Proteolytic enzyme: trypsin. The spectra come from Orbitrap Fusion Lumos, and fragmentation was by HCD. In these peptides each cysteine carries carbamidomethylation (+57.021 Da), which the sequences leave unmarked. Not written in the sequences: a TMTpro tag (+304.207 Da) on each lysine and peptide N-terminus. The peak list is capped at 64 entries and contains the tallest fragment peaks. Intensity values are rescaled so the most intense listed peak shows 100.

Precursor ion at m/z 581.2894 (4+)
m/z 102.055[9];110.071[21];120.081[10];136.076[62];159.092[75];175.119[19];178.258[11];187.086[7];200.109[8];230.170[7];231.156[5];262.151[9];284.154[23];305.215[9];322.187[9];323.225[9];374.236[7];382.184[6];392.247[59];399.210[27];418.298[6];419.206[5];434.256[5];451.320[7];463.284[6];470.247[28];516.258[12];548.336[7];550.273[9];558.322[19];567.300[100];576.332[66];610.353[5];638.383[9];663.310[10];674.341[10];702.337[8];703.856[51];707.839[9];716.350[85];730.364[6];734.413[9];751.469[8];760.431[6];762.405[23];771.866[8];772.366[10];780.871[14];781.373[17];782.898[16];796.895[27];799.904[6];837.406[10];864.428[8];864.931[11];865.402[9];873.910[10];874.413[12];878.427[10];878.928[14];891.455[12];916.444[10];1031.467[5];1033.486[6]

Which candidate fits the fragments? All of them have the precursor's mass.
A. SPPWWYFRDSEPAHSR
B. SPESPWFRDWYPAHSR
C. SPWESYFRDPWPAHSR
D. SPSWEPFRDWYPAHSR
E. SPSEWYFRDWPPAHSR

SPSWEPFRDWYPAHSR, labeled D. Matched b and y ions by option: 9 for A, 14 for B, 11 for C, 20 for D and 13 for E.

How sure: 99%
Fragment assignments: 102.055 immonium E, 110.071 immonium H, 120.081 immonium F, 136.076 immonium Y, 159.092 immonium W, 175.119 y1+, 200.109 y3++, 262.151 y2+, 284.154 y5++, 305.215 tag ion, 382.184 y3-NH3+, 392.247 b1+, 399.210 y3+, 419.206 internal FRD, 470.247 y4+, 516.258 internal PFRD, 548.336 a3+, 550.273 y5-NH3+, 558.322 b3-H2O+, 567.300 y5+, 576.332 b3+, 702.337 internal PFRDW, 703.856 b9++, 707.839 y11-NH3++, 716.350 y11++, 730.364 y6+, 734.413 a4+, 762.405 b4+, 771.866 y12-H2O++, 772.366 y12-H2O++ isotope, 780.871 y12++, 781.373 y12++ isotope, 796.895 b10++, 865.402 y13-NH3++, 873.910 y13++, 874.413 y13++ isotope, 878.427 b11++, 878.928 b11++ isotope, 891.455 b5+, 916.444 y7+, 1031.467 y8+